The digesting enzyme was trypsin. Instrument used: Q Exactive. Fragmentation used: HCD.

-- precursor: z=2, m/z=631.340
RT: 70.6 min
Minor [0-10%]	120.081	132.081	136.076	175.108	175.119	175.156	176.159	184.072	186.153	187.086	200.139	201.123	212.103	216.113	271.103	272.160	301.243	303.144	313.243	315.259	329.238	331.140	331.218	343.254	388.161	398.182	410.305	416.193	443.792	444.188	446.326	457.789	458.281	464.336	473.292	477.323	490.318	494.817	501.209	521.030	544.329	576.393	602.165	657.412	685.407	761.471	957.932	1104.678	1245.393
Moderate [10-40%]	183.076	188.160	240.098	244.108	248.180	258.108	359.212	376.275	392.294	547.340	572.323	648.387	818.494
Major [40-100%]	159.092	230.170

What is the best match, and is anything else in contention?
[+42.0106]-ASGWGITGNK[+229.1629] (confidence 0.99)

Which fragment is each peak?
imm. W	159.09
b2-H2O	183.08
GW-CO internal	216.11
tag ion	230.17
b3-H2O	240.10
GW internal	244.11
b3	258.11
GIT internal	272.16
SGW internal	331.14
y1	376.28
SGWG internal	388.16
a4	416.19
b4	444.19
y2-NH3	473.29
y2	490.32
b5	501.21
y3	547.34
y4	648.39
y5	761.47
y6	818.49